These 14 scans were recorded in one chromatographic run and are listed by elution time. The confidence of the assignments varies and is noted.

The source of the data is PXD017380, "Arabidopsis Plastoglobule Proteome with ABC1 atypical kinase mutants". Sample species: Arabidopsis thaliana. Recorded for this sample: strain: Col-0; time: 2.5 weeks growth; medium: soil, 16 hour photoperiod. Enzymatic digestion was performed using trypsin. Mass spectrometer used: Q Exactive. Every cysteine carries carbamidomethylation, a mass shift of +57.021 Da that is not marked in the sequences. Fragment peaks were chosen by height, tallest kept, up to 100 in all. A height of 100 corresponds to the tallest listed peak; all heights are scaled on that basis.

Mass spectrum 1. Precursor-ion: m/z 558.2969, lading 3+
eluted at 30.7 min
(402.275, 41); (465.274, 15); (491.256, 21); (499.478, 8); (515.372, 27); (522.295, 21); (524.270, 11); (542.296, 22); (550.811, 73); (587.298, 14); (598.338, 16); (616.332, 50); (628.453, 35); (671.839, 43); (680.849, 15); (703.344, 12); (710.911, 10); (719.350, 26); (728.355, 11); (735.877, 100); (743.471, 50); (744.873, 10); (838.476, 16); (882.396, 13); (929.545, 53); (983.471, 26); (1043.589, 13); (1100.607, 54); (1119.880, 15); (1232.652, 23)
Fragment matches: 402.275 = y3, 465.274 = y8^2+, 515.372 = y4, 522.295 = y9^2+, 542.296 = y10-NH3^2+, 550.811 = y10^2+, 616.332 = y11^2+, 628.453 = y5, 671.839 = y12-H2O^2+, 680.849 = y12^2+, 735.877 = y13-H2O^2+, 743.471 = y6, 744.873 = y13^2+, 929.545 = y8, 1043.589 = y9, 1100.607 = y10
Match: ALQEMGNGEDLLVKR (prob. 99%)
Error: +4.5 ppm
Precursor neutral mass: 1671.869 Da

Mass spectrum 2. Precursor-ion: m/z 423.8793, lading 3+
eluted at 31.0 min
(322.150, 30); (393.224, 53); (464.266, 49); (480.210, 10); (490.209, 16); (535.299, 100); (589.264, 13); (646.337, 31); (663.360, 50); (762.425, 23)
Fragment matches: 393.224 = y3, 464.266 = y4, 535.299 = y5, 589.264 = b6-H2O, 646.337 = y6-NH3, 663.360 = y6, 762.425 = y7
Match: GETGYVQAAFAR (prob. 90%)
Error: +0.9 ppm
Precursor neutral mass: 1268.616 Da

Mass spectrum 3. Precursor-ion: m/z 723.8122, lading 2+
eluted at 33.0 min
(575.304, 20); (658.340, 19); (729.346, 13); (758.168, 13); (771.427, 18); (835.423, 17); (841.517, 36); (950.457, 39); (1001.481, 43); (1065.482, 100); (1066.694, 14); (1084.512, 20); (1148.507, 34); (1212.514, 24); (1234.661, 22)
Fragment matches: 575.304 = y5, 658.340 = y6-CH4SO, 771.427 = y7-CH4SO, 835.423 = y7, 950.457 = y8, 1001.481 = y9-CH4SO, 1065.482 = y9, 1212.514 = y10
Match: SFM[+15.9949]DDLM[+15.9949]EADIK (prob. 90%)
Error: +3.0 ppm
Precursor neutral mass: 1445.610 Da

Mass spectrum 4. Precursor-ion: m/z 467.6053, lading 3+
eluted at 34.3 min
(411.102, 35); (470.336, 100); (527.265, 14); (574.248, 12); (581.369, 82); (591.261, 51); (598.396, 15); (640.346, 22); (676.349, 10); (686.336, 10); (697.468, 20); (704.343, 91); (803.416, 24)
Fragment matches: 470.336 = y4, 527.265 = b4-CH4SO, 581.369 = y5-NH3, 591.261 = b4, 598.396 = y5, 640.346 = b5-CH4SO, 676.349 = a5, 686.336 = b5-H2O, 697.468 = y6, 704.343 = b5, 803.416 = b6
Match: KM[+15.9949]WELVQPLLK (prob. 90%)
Error: +3.1 ppm
Precursor neutral mass: 1399.794 Da

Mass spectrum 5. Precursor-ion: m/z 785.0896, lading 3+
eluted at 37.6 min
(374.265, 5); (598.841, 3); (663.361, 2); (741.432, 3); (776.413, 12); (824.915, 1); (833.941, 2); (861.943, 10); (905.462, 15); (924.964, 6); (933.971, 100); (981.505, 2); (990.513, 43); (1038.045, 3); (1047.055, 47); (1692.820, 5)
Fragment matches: 598.841 = y10^2+, 663.361 = y11^2+, 741.432 = y6, 776.413 = y13^2+, 824.915 = y14-NH3^2+, 861.943 = y15^2+, 905.462 = y16^2+, 924.964 = y17-H2O^2+, 933.971 = y17^2+, 981.505 = y18-H2O^2+, 990.513 = y18^2+, 1038.045 = y19-H2O^2+, 1047.055 = y19^2+
Match: FILIGSGNPEEGELRPQLLDR (prob. 90%)
Error: +1.4 ppm
Precursor neutral mass: 2352.247 Da

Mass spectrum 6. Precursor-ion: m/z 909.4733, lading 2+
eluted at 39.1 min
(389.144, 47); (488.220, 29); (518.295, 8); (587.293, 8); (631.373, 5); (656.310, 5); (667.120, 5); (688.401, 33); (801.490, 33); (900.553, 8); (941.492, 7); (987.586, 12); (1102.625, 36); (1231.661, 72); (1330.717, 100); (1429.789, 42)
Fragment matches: 389.144 = b3, 488.220 = b4, 518.295 = y5, 587.293 = b5, 631.373 = y6, 688.401 = y7, 801.490 = y8, 900.553 = y9, 987.586 = y10, 1102.625 = y11, 1231.661 = y12, 1330.717 = y13, 1429.789 = y14
Match: DCLVVEDSVIGLQAATK (prob. 99%)
Error: +4.4 ppm
Precursor neutral mass: 1816.932 Da

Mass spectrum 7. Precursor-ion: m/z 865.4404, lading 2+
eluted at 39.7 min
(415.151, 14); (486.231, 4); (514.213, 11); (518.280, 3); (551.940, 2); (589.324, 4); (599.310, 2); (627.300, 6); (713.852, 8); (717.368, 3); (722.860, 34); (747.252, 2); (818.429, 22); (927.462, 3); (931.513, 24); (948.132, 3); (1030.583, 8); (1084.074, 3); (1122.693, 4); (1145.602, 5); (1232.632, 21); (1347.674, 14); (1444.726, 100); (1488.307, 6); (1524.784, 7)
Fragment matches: 415.151 = PDSD internal, 514.213 = PDSDV internal, 518.280 = y4, 589.324 = y5, 627.300 = PDSDVI internal, 713.852 = y13-H2O^2+, 717.368 = y6, 722.860 = y13^2+, 818.429 = y7, 931.513 = y8, 1030.583 = y9, 1145.602 = y10, 1232.632 = y11, 1347.674 = y12, 1444.726 = y13
Match: WVPDSDVITQALEEK (prob. 99%)
Error: +5.3 ppm
Precursor neutral mass: 1728.866 Da

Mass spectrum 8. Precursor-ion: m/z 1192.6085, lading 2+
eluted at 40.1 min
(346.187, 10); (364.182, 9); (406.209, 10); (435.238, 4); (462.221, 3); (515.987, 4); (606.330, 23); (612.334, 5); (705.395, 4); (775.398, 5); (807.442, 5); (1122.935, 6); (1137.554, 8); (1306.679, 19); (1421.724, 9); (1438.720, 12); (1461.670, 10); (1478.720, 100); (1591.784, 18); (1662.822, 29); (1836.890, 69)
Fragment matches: 364.182 = b3, 406.209 = y3, 606.330 = y5, 705.395 = y6, 775.398 = b8-H2O, 1306.679 = y12, 1461.670 = y14-NH3, 1478.720 = y14, 1591.784 = y15, 1662.822 = y16, 1836.890 = y18
Match: LYSIASSALGDLGNSETVSLCVK (prob. 90%)
Error: +3.5 ppm
Precursor neutral mass: 2383.202 Da

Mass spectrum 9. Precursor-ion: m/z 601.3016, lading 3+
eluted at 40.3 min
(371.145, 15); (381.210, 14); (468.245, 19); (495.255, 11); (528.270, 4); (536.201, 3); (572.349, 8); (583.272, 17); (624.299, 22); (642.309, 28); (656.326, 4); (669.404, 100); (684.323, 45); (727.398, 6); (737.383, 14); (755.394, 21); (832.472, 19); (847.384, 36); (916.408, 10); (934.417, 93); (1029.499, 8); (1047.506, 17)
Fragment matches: 381.210 = y3, 468.245 = y4, 495.255 = b5-H2O, 583.272 = y5, 624.299 = b6-H2O, 642.309 = b6, 684.323 = y6, 727.398 = a7, 737.383 = b7-H2O, 755.394 = b7, 847.384 = y7, 916.408 = y8-H2O, 934.417 = y8, 1029.499 = y9-H2O, 1047.506 = y9
Match: QVVADELLSYTDSFSK (prob. 99%)
Error: +2.7 ppm
Precursor neutral mass: 1800.883 Da

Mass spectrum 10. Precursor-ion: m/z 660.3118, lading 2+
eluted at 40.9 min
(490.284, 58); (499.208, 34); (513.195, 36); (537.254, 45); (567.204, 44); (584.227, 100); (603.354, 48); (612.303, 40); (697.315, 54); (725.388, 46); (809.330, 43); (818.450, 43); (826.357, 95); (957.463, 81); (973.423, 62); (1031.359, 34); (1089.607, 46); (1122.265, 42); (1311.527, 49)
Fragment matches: 513.195 = b5, 567.204 = b6-NH3, 584.227 = b6, 697.315 = b7, 809.330 = b8-NH3, 826.357 = b8, 973.423 = b9
Match: DPDANALEFTQV (prob. 90%)
Error: +3.7 ppm
Precursor neutral mass: 1318.609 Da

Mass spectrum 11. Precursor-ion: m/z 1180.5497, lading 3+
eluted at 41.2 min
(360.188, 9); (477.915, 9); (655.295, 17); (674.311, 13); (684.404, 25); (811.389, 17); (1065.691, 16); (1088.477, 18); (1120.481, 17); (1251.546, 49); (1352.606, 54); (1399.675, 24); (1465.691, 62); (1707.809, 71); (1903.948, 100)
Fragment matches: 360.188 = b3-H2O, 655.295 = y5, 811.389 = y7, 1088.477 = y9, 1251.546 = y10, 1352.606 = y11, 1465.691 = y12, 1707.809 = y14, 1903.948 = y16
Match: YTIAM[+15.9949]M[+15.9949]GYGPEDKFPVLELTYNYGVTEYDK (prob. 90%)
Error: +2.0 ppm
Precursor neutral mass: 3538.627 Da

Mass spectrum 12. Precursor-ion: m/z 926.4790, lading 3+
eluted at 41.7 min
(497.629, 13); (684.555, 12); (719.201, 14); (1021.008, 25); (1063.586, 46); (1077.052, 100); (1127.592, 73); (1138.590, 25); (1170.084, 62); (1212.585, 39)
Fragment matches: 1063.586 = y10-CH4SO, 1077.052 = y19^2+, 1127.592 = y10, 1170.084 = y20^2+
Match: IDPLWLDTAARPWDPPLVQDGM[+15.9949]VR (prob. 60%); or none of these (prob. 40%)
Precursor neutral mass: 2776.415 Da

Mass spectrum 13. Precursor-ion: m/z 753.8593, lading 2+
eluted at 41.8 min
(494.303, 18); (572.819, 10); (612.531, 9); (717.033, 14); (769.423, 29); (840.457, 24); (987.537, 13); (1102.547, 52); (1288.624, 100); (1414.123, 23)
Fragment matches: 494.303 = y4, 769.423 = y6, 840.457 = y7, 987.537 = y8, 1102.547 = y9, 1288.624 = y10
Match: AM[+15.9949]WDFAFQALYK (prob. 99%)
Error: +1.8 ppm
Precursor neutral mass: 1505.704 Da

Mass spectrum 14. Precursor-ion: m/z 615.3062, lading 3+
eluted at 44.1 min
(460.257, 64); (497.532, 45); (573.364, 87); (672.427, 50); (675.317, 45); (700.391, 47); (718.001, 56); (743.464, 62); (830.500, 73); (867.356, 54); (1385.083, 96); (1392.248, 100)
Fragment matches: 573.364 = y5, 672.427 = y6, 743.464 = y7, 830.500 = y8
Match: SYGLSDEDFSAVIEALK (prob. 90%)
Error: +4.4 ppm
Precursor neutral mass: 1842.897 Da